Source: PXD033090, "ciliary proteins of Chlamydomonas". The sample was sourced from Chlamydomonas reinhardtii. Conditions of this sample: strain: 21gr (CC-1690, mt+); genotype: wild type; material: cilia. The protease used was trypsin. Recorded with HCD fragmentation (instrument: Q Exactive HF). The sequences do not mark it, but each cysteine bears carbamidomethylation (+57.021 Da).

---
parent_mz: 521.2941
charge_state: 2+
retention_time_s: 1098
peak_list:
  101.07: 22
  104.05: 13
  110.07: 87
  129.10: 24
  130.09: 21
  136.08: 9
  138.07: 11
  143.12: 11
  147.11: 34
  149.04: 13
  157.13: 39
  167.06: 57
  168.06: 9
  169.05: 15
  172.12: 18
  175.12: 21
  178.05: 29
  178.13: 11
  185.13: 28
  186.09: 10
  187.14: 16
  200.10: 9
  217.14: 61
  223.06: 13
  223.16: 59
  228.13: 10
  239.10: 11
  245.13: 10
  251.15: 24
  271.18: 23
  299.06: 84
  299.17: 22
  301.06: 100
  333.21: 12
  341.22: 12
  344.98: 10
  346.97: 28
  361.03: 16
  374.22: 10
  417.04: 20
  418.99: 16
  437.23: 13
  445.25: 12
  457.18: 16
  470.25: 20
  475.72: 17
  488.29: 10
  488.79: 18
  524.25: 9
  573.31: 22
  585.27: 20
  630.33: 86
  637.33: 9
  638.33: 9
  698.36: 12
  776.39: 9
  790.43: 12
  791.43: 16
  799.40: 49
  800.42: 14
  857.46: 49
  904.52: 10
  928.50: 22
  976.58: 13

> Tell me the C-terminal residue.
Arginine (R).

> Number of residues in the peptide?
13 amino acid residues.

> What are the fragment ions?
175.12 [y1], 374.22 [y4], 445.25 [y5], 573.31 [y7], 630.33 [y8], 857.46 [y11], 928.50 [y12], 185.13 [b2], 299.17 [b4], 157.13 [a2], 271.18 [a4], 186.09 [internal AGG], 200.10 [internal GAA], 228.13 [internal GGL]

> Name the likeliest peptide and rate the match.
- IAGGLGGAAGAAR (0.99)

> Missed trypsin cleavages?
Zero missed sites.

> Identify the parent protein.
Tyrosine specific protein phosphatases domain-containing protein (CHLRE_07g325724v5, A0A2K3DJD8), residues 706 to 718.

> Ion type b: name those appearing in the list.
b2 and b4.